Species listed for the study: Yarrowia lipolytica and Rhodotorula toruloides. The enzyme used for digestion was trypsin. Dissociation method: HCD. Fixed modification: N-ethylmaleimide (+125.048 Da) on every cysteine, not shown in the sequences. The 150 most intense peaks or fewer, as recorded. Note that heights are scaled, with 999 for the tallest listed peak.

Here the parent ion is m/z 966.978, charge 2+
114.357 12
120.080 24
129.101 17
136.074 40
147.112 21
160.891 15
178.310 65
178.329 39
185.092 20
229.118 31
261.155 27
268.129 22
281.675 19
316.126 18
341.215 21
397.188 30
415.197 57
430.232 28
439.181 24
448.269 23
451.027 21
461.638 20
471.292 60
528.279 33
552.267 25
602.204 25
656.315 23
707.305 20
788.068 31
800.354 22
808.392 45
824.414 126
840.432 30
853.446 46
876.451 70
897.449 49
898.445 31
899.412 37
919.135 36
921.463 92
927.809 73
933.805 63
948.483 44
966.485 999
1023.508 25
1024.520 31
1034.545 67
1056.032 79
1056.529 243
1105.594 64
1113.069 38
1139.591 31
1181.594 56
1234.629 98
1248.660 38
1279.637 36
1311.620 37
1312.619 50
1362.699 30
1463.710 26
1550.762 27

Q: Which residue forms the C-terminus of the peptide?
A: K, that is, lysine.

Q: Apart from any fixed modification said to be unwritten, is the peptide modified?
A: No reportable modification.

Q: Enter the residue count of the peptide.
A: 17 residues.

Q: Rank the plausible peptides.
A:
  GLDPSTQEAIIQQEFEK (99%)

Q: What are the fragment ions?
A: 120.080 (imm F); 129.101 (y(1)-H2O); 147.112 (y(1)); 268.129 (b(3)-H2O); 552.267 (y(4)); 808.392 (y(6)); 824.414 (y(14)++); 899.412 (b(9)); 921.463 (y(7)); 1034.545 (y(8)); 1105.594 (y(9)); 1234.629 (y(10)); 1362.699 (y(11)); 1463.710 (y(12)); 1550.762 (y(13))

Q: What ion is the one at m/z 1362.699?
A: m/z: 1362.699 | Ion: y(11) | Description: the last 11 residues (QEAIIQQEFEK), charge 1+

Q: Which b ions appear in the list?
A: b9.

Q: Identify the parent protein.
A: U4/U6 snRNA-associated-splicing factor PRP24 (Rt10032_c14g5316, A0A511KLQ1, Rhodotorula toruloides), residues 902 to 918 (other genes whose proteins hold it: 3).